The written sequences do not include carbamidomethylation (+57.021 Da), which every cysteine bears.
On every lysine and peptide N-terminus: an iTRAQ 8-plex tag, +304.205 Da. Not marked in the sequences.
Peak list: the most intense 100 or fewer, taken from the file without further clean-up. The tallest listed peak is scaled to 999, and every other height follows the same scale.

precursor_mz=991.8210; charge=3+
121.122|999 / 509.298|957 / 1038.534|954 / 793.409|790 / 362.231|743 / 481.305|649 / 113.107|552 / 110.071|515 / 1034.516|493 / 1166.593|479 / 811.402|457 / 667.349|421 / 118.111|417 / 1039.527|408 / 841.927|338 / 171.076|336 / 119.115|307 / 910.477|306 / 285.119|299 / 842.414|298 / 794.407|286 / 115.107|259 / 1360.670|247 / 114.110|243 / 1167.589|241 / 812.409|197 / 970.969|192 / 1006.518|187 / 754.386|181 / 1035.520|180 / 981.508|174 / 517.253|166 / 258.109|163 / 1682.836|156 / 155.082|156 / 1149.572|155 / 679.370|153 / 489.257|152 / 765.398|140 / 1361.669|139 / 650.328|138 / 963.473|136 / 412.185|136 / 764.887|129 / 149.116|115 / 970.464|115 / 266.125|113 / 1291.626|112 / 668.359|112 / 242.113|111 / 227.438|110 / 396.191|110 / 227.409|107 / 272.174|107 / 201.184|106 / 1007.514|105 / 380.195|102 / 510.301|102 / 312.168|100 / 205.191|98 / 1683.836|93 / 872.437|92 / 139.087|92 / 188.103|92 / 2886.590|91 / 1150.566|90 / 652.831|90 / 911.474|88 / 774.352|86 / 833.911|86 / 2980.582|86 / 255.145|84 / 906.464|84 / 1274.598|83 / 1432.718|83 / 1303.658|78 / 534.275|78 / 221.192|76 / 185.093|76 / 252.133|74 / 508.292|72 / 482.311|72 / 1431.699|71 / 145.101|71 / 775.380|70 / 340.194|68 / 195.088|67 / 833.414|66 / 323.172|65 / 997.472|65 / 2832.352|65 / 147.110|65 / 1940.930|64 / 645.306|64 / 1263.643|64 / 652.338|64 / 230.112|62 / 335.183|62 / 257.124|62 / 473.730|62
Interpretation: GFP[Oxidation]GNP[Oxidation]GAP[Oxidation]GSPGPAGHQGAVGSP[Oxidation]GPAGPR - likely
Measured neutral mass: 2972.441 Da
Interpreted peaks: {"272.17": "y2 +PR", "667.35": "y7", "754.39": "y8 +S", "811.40": "y9 +G", "910.48": "y10 +V", "981.51": "y11 +A", "1038.53": "y12 +G", "1166.59": "y13 +Q", "1303.66": "y14 +H", "652.34": "y14^2", "1360.67": "y15 +G", "1431.70": "y16 +A", "764.89": "y17^2 +P", "1682.84": "y19 +PG", "841.93": "y19^2", "970.46": "y22^2 +P[Oxidation]GS", "362.23": "b1 +G", "509.30": "b2 +F", "679.37": "b4 +P[Oxidation]G", "793.41": "b5 +N", "906.46": "b6 +P[Oxidation]", "963.47": "b7 +G", "1034.52": "b8 +A", "1291.63": "b11 +P[Oxidation]GS", "255.15": "y2-NH3", "312.17": "y3-NH3", "650.33": "y7-NH3", "1149.57": "y13-NH3", "833.41": "y19-NH3^2", "997.47": "y23-NH3^2", "1274.60": "b11-NH3", "481.31": "a2", "1006.52": "a8", "155.08": "internal PG", "171.08": "internal P[Oxidation]G", "185.09": "internal AP[Oxidation]", "195.09": "internal GH", "242.11": "internal P[Oxidation]GA", "252.13": "internal PGP", "257.12": "internal QGA", "258.11": "internal P[Oxidation]GS", "266.13": "internal HQ", "285.12": "internal P[Oxidation]GN", "323.17": "internal PGPA", "380.20": "internal PGPAG", "396.19": "internal P[Oxidation]GPAG", "412.19": "internal P[Oxidation]GAP[Oxidation]G", "517.25": "internal PGPAGH", "110.07": "H immonium", "113.11": "reporter", "114.11": "reporter", "115.11": "reporter", "118.11": "reporter", "119.12": "reporter", "121.12": "reporter", "482.31": "a2 13C", "510.30": "b2 13C", "794.41": "b5 13C", "812.41": "y9 13C", "833.91": "y19-NH3^2 13C", "911.47": "y10 13C", "970.97": "y22^2 13C", "1007.51": "a8 13C", "1035.52": "b8 13C", "1150.57": "y13-NH3 13C", "1167.59": "y13 13C", "1361.67": "y15 13C", "1683.84": "y19 13C"}

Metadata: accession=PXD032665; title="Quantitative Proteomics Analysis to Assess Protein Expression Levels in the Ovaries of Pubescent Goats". The sample under study is from Capra hircus. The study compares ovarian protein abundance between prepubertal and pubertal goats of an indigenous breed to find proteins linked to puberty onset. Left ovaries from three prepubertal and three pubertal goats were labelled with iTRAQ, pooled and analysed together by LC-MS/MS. Digestion was done with trypsin. For these measurements the instrument was Q Exactive HF.